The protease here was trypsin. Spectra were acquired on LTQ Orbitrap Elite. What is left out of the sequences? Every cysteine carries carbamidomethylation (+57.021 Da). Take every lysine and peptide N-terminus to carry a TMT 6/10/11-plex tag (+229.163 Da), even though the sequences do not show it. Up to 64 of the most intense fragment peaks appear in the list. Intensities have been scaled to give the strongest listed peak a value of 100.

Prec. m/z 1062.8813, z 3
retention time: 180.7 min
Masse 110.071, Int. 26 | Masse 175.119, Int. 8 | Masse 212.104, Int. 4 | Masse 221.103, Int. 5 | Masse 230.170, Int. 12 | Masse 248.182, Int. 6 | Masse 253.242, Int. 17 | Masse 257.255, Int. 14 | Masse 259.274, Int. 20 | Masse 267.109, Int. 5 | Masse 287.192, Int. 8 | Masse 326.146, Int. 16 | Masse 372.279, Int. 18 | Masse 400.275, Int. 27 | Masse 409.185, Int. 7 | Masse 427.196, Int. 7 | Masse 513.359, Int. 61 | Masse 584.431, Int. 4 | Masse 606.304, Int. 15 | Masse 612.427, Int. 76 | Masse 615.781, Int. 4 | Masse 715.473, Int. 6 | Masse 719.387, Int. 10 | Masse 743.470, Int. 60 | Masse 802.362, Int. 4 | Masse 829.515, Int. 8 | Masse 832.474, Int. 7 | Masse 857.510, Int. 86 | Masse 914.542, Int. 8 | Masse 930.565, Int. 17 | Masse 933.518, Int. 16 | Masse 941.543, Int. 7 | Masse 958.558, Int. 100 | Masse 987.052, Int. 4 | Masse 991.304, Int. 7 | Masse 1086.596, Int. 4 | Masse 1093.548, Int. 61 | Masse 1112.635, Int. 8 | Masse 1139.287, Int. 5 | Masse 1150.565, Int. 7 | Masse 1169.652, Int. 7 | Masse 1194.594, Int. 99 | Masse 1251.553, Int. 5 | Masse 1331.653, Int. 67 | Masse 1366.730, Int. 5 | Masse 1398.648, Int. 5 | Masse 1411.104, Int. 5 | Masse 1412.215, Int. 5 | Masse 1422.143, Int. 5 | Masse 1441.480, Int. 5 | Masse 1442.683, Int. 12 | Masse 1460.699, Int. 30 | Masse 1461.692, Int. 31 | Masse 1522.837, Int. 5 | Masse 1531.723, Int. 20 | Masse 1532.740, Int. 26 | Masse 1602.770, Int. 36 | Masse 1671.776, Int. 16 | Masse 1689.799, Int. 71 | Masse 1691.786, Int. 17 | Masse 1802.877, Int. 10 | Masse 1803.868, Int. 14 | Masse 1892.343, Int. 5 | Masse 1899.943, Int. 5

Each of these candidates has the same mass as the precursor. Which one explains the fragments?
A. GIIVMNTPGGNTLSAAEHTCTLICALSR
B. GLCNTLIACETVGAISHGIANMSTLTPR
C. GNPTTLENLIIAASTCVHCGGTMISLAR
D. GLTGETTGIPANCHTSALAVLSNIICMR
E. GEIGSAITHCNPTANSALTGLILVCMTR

A. The b and y ion matches total 22 for A, 4 for B, 4 for C, 3 for D and 3 for E.

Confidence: confident
Identified fragments: b7 at 958.56, y10 at 1194.59, b6 at 857.51, b4 at 612.43, y15 at 1689.80, y11 at 1331.65, b3 at 513.36, y9 at 1093.55, b5 at 743.47, y14 at 1602.77, y12 M+1 at 1461.69, y12 at 1460.70, b2 at 400.28, imm H at 110.07, y13 at 1531.72, a2 at 372.28, a7 at 930.57, internal-PGGN at 326.15, y8 at 933.52, y5 at 606.30, y16 M+1 at 1803.87, whole tag at 230.17, y12-H2O at 1442.68, y16 at 1802.88, y6 at 719.39, y1 at 175.12, b1 at 287.19, b9 at 1112.64, a6 at 829.52, internal-AAEH at 409.19, internal-PGGNT at 427.20, y7 at 832.47, b10 at 1169.65, a5 at 715.47, internal-EH at 267.11, b12-H2O at 1366.73, internal-PGG at 212.10, a4 at 584.43